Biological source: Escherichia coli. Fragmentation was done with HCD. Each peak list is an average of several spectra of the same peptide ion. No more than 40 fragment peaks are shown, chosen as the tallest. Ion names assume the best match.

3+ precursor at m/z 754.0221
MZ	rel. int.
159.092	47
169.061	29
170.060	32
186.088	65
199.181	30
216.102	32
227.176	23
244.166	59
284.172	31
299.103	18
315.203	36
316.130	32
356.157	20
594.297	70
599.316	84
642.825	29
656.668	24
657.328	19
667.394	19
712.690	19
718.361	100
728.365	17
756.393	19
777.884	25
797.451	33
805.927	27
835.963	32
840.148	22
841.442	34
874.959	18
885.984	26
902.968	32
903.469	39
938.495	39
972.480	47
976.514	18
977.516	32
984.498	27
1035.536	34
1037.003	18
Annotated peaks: 284.172 (y(2) +HK), 667.394 (y(6)), 316.130 (b(2) +WE), 159.092 (imm W)
Assignment: WEYN[Deamidated]VQEGKEDDVGNIVHK - 50%